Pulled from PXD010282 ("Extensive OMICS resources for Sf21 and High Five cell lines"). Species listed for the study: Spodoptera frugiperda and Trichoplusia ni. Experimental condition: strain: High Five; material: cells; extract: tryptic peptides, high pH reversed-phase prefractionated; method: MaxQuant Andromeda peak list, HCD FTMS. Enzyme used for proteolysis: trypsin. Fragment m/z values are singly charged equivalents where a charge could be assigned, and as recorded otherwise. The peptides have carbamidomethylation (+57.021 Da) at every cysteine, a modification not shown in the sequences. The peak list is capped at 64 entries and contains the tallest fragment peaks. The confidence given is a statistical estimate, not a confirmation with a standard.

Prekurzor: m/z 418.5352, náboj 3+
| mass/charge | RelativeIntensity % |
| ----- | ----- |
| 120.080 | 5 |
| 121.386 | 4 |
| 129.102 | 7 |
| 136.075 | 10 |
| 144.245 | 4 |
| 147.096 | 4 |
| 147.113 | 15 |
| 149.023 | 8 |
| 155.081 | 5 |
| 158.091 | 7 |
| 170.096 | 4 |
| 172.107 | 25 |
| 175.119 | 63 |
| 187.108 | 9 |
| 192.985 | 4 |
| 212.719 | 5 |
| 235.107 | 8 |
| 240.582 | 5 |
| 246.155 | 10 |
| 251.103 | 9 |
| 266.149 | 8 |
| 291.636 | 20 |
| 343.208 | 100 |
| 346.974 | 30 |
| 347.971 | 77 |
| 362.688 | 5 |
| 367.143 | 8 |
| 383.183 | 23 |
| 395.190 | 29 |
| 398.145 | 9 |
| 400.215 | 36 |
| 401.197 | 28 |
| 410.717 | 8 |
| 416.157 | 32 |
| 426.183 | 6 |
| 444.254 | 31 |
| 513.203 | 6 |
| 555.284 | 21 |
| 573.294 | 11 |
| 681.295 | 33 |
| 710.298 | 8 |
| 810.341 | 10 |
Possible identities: {"DYHPPAETPAR": "secure, 99%"}
Modified residues: none; Precursor error: +0.1 ppm; Intensity explained: 57%; Bond coverage: 7 of 10; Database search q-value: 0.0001; Measured neutral mass: 1252.584 Da
Peak annotations: imm Y 136.075, y1-NH3 158.091, y3++ 172.107, y1 175.119, y2 246.155, a2 251.103, internal PPA 266.149, y3 343.208, y7-NH3++ 362.688, internal PPAE 395.190, b3-H2O 398.145, y8-H2O++ 410.717, b3 416.157, y4 444.254, b4 513.203, y5-H2O 555.284, y5 573.294, b6 681.295, b7 810.341